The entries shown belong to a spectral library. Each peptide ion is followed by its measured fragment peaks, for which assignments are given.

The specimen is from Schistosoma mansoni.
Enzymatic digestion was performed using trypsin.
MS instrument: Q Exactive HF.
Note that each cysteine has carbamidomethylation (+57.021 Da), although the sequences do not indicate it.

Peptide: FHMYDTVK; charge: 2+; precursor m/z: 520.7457
84.0814,9999 <imm K-NH3>
285.1343,8886 <b2>
299.0613,8539
129.1024,8451 <y1-H2O>
86.0968,8290
120.0807,8007 <imm F>
756.3590,7831 <y6>
147.1125,6044 <y1>
569.3773,5781
594.2834,5727
110.0714,4929 <imm H>
799.4301,4545
912.5137,4477
72.0814,4296 <imm V>
523.2622,3784
130.0860,3615 <y1-NH3>
268.1075,3547
665.3196,3025
625.3215,2768 <y5>
301.0583,2759
257.1392,2700 <a2>
294.1806,2676
175.1187,2553
470.3079,2448
333.1027,2444
812.3912,2055
166.0609,1970
416.1756,1902 <b3>
692.9408,1754
447.2142,1728 <y7(2+)>
636.3461,1640
344.9772,1589
136.0753,1511 <imm Y>
212.1182,1489
511.1859,1456 <internal MYDT>
927.4139,1451
201.1233,1395
493.1760,1395
347.2292,1350 <y3>
74.0606,1329 <imm T>
229.1183,1327
84.0449,1288
198.6579,1252
507.2531,1225
244.1656,1204
865.4163,1123
149.0446,1078
227.1752,997
751.3766,864
684.4038,858
547.1993,854 <internal HMYD>
87.0559,823
694.2658,814 <b5>
147.0760,739
515.2584,733
630.2327,713
237.1229,680
401.4897,668
246.1815,667 <y2>
193.1086,649
675.3417,646
462.2545,638 <y4>
416.0358,636
776.3683,619
How sure: 99%

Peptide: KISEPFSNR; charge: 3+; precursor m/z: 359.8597
86.0968,9999 <imm L/I>
376.1934,8378 <y3>
120.0807,6508 <imm F>
175.1187,5786 <y1>
84.0814,5751 <imm K-NH3>
523.2616,2998 <y4>
129.1021,2529
84.0450,2522 <imm E-H2O>
458.2605,2462 <b4>
496.2493,1954
409.2186,1932
304.1608,1625
158.0923,1432 <y1-NH3>
136.0754,1407
450.1750,1300
102.0553,1119 <imm E>
363.1413,1093
147.1124,1084
110.0717,1077
322.1871,1035
644.4108,1011
440.2510,993 <b4-H2O>
505.2522,876 <y4-H2O>
335.1471,845
181.1335,782
198.2646,774
430.2668,759 <a4>
112.0872,707 <imm R-NH3>
329.2175,691 <b3>
173.1283,687
207.1128,683
432.1616,673
387.1987,638
339.1110,630
289.1613,608 <y2>
422.1796,597
620.3160,558 <y5>
130.0864,537
618.3627,525
531.3264,494
460.2309,484
719.3918,438
116.0706,437
217.1331,433
272.1348,430 <y2-NH3>
555.3140,419 <b5>
224.1754,383 <b2-H2O>
101.1076,367 <a1>
697.3695,357
528.2780,343
375.2362,333
1105.9395,332
87.0559,330 <imm N>
80.7607,325
478.2403,304
80.7645,299
632.2783,298
100.8482,289
143.1181,286
811.8011,285
169.0604,271
293.1959,259
242.1856,256 <b2>
358.1832,248 <y3-H2O>
How sure: 99%